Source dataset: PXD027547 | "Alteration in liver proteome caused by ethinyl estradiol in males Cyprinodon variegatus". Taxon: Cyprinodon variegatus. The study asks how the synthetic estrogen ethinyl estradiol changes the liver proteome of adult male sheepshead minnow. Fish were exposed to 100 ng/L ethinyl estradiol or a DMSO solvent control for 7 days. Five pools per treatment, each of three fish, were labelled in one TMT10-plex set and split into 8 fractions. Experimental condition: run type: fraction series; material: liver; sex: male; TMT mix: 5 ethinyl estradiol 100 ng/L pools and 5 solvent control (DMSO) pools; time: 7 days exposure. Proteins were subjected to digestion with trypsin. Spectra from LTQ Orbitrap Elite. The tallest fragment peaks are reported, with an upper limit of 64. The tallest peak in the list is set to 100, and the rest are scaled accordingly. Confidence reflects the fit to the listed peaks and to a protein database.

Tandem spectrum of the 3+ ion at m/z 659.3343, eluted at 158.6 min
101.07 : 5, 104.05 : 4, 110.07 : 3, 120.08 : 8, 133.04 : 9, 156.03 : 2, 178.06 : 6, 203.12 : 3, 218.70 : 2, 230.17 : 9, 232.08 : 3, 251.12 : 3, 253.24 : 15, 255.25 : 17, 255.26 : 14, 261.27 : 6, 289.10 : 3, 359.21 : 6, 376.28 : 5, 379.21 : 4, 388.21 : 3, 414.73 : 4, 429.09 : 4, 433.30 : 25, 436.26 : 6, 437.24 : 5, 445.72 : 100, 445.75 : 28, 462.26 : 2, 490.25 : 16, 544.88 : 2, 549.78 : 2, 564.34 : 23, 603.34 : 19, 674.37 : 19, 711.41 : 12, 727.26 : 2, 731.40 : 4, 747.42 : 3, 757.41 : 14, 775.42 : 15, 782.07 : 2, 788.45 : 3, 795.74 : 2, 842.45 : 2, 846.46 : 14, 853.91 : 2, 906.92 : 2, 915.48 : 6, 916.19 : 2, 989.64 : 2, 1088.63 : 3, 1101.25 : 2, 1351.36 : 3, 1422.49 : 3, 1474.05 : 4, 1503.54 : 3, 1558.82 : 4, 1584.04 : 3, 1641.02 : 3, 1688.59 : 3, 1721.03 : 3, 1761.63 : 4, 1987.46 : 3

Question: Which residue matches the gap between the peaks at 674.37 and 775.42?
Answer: With a residue mass of 101.05, threonine (T) matches the gap of 101.05.

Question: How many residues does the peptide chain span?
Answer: 13 residues long.

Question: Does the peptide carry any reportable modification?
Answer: Yes, the peptide bears a TMT 6/10/11-plex tag on the N-terminus, carbamidomethylation on C7 and a TMT 6/10/11-plex tag on K13.

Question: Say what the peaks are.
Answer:
376.28,y1 +K(tmt)
433.30,y2 +G
564.34,y3 +M
711.41,y4 +F
842.45,y5 +M
359.21,b1 +(tmt)-E
490.25,b2 +M
603.34,b3 +L
674.37,b4 +A
775.42,b5 +T
846.46,b6 +A
757.41,b5-H2O
462.26,a2
747.42,a5
101.07,imm. Q
104.05,imm. M
120.08,imm. F
133.04,imm. C(cam)
230.17,whole tag

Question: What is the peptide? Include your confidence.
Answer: (tmt)-EMLATAC(cam)QMFMGK(tmt)
P(correct): 0.99
Alternative assignments: none found

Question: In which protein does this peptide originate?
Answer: Flotillin (A0A3Q2G6T6), residues 79 to 91.